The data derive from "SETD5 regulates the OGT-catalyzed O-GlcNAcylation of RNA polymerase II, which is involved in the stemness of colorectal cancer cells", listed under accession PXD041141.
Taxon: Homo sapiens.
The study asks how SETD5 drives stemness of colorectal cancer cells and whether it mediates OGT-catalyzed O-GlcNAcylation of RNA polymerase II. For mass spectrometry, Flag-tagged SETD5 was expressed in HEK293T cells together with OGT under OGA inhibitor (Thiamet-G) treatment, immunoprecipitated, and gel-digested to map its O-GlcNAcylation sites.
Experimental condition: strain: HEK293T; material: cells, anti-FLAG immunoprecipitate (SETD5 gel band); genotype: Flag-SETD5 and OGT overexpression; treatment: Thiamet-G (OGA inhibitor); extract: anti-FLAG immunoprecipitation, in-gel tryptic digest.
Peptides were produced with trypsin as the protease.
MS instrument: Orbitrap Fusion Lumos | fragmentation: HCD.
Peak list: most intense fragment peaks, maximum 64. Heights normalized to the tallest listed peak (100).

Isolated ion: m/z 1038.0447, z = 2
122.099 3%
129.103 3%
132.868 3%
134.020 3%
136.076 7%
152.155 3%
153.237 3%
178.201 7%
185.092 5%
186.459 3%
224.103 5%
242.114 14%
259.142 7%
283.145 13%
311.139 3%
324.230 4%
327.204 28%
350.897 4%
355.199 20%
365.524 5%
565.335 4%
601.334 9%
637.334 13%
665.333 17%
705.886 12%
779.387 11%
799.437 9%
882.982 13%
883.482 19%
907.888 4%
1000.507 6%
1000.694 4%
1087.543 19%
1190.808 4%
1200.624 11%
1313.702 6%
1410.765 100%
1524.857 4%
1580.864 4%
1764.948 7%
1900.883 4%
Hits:
1. YFPSGIPLLSNSPTPLESR [99%]
Elemental formula: C95H147N23O29; Error: +0.6 ppm; Intensity explained: 76%; Protein's organism: Homo sapiens; Precursor neutral mass: 2074.075 Da; Stretches of unproven order: Y1-F2, P3-S4, G5-I6, N11-S12, P13-T14, P15-R19
Annotated peaks: 601.33 = y(5), 799.44 = y(7), 1000.51 = y(9), 1087.54 = y(10), 1200.62 = y(11), 1313.70 = y(12), 1410.77 = y(13), 705.89 = y(13)^2, 1580.86 = y(15), 1764.95 = y(17), 882.98 = y(17)^2, 311.14 = b(2), 665.33 = b(6), 283.15 = a(2), 637.33 = a(6), 185.09 = internal PS, 224.10 = internal PSG-H2O, 242.11 = internal PSG, 324.23 = internal IPL, 355.20 = internal PSGI, 565.34 = internal PSGIPL, 136.08 = imm(Y), 883.48 = y(17)^2+i